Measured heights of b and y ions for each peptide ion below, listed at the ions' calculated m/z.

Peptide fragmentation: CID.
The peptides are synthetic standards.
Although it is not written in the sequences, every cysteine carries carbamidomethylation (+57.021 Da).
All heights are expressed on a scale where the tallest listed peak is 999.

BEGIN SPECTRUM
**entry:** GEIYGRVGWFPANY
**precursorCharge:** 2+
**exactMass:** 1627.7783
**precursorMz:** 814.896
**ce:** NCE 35
MZ           I(rel)       annotation
296.12       150          y2
300.16       50           b3
464.21       659          y4
555.28       30           y9 2+
583.29       50           b10 2+
611.28       659          y5
631.82       50           b11 2+
665.32       150          y11 2+
667.34       110          b12 2+
676.34       110          b6
721.86       40           y12 2+
724.36       370          b13 2+
775.41       220          b7
786.39       260          y13 2+
797.36       420          y6
832.43       190          b8
854.38       70           y7
1018.51      500          b9
1165.58      999          b10
1166.57      410          y10
1262.63      20           b11
1329.64      10           y11
1333.67      70           b12
1442.72      30           y12
END SPECTRUM

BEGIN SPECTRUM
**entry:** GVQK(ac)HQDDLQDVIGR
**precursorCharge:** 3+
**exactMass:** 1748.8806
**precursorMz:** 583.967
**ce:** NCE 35
MZ           I(rel)       annotation
175.12       20           y1
232.14       150          y2
285.16       30           b3
344.19       110          y6 2+
345.22       410          y3
360.69       20           b6 2+
400.73       100          y7 2+
418.21       50           b7 2+
444.29       330          y4
455.26       50           b4
458.25       50           y8 2+
475.72       190          b8 2+
515.76       10           y9 2+
532.26       759          b9 2+
559.32       999          y5
592.32       20           b5
596.29       310          b10 2+
648.32       130          y11 2+
653.80       430          b11 2+
687.38       629          y6
703.34       410          b12 2+
720.38       30           b6
733.37       150          y12 2+
759.88       290          b13 2+
788.39       260          b14 2+
797.40       340          y13 2+
800.46       60           y7
835.41       90           b7
915.49       40           y8
950.43       140          b8
1063.52      140          b9
END SPECTRUM

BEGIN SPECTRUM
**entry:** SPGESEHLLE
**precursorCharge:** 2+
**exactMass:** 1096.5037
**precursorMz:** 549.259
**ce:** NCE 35
MZ           I(rel)       annotation
185.09       62           b2
242.11       62           b3
261.14       208          y2
362.65       114          b7 2+
364.18       10           y6 2+
371.16       166          b4
374.23       135          y3
419.19       874          b8 2+
428.71       42           y7 2+
457.22       114          y8 2+
458.19       83           b5
475.73       999          b9 2+
505.74       593          y9 2+
511.29       239          y4
587.23       73           b6
640.33       104          y5
724.29       323          b7
727.36       354          y6
837.37       645          b8
856.40       94           y7
913.43       333          y8
950.46       541          b9
1010.48      10           y9
END SPECTRUM

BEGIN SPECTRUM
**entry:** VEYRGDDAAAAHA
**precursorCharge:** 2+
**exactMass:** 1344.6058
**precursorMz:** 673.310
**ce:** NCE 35
MZ           I(rel)       annotation
227.11       120          y2
298.15       20           y3
369.19       20           y4
392.18       20           b3
440.23       20           y5
489.22       50           b9 2+
511.26       130          y6
524.74       20           b10 2+
548.28       20           b4
559.25       999          y11 2+
560.26       80           b11 2+
623.78       90           y12 2+
626.29       80           y7
628.79       889          b12 2+
720.33       80           b6
798.34       30           y9
835.36       220          b7
906.40       30           b8
977.43       110          b9
1048.47      180          b10
1119.51      879          b11
END SPECTRUM

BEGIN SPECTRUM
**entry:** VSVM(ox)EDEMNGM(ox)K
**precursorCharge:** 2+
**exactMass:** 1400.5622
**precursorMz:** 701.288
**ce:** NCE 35
MZ           I(rel)       annotation
286.18       20           b3
294.15       20           y2
351.17       110          y3
433.21       100          b4
465.21       220          y4
558.70       330          y9 2+
562.25       60           b5
596.25       170          y5
608.24       999          y10 2+
651.75       260          y11 2+
677.28       130          b6
725.30       170          y6
806.32       60           b7
840.32       370          y7
937.36       70           b8
969.37       500          y8
1051.41      90           b9
1108.43      20           b10
1116.40      460          y9
1215.47      70           y10
1255.46      60           b11
1302.50      30           y11
END SPECTRUM

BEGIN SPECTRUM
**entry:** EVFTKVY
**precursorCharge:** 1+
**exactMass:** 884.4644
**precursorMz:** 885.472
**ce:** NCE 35
MZ           I(rel)       annotation
376.19       30           b3
409.24       40           y3
477.23       130          b4
510.29       50           y4
605.33       290          b5
657.36       60           y5
704.40       999          b6
756.43       20           y6
END SPECTRUM

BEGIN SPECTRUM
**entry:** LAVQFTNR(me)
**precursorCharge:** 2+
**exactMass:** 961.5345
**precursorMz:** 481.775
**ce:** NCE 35
MZ           I(rel)       annotation
185.13       340          b2
189.13       110          y1
276.15       10           y4 2+
284.20       220          b3
303.18       80           y2
340.18       100          y5 2+
389.71       999          y6 2+
404.23       310          y3
412.26       230          b4
425.23       70           y7 2+
551.29       779          y4
559.32       170          b5
660.37       40           b6
679.35       789          y5
774.41       80           b7
778.42       320          y6
849.46       40           y7
END SPECTRUM